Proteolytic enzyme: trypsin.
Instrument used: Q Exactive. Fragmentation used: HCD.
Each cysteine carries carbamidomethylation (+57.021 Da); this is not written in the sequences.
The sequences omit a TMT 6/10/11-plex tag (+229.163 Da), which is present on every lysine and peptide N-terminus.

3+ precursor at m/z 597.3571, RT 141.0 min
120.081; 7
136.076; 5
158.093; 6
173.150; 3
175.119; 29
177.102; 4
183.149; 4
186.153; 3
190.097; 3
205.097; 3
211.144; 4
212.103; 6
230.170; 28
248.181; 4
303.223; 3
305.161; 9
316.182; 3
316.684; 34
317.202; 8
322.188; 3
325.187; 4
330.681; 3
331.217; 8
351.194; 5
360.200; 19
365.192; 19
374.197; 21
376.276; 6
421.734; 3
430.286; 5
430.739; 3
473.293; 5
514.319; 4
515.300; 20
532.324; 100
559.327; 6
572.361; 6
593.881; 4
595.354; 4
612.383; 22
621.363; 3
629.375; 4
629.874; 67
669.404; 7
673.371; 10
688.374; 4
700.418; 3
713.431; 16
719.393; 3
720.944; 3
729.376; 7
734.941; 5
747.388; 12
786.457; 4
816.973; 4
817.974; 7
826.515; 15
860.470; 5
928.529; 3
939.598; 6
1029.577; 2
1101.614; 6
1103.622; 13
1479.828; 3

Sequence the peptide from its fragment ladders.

At charge 3+, a precursor m/z of 597.3571 gives a neutral mass of 1789.049 Da.

Reading from the C-terminal end, the y series starts at water plus a proton (19.018):
y1 175.119: +156.101 = R
y2 322.188: +147.069 = F
y4 532.324: +210.136 = a gap that fits L/I + P (order open)
Last y -> MH+ (whole peptide): 1257.73 = a gap (residues unknown)

The b ladder begins at 1.007 (a proton) and is read from the N-terminus:
b1 331.217: +330.210 = T with the terminal +229.16
b2 430.286: +99.069 = V
b3 559.327: +129.041 = E
b4 673.371: +114.044 = N
b5 786.457: +113.086 = L/I

Joining the ladders at b 786.457 and y 532.324: 472.28 = a gap that fits D + K(+229.16) (order open)

Combined: TVENL(472.28 Da)(210.136 Da)FR. These steps give only the mass of each gap. Leu and Ile weigh the same, so both are written L.

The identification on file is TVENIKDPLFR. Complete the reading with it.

The gap of 472.28 is K(+229.16)D, calculated 472.285.
The gap of 210.136 is PL, calculated 210.137.
Its calculated mass is 1789.050 Da, and the precursor gives 1789.049.

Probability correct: 0.99
Peak assignments: Imm-F (120.081), y1-NH3 (158.093), y1 (175.119), int. PL-CO (183.149), int. PL (211.144), tag ion (230.170), a1 (303.223), y2-NH3 (305.161), y2 (322.188), b1 (331.217), b2 (430.286), int. KD (473.293), y4-NH3 (515.300), y4 (532.324), b3 (559.327), b6^2 (572.361), b7-NH3^2 (621.363), b7^2 (629.874), b4 (673.371), int. NIKD (700.418), b9^2 (734.941), b5 (786.457)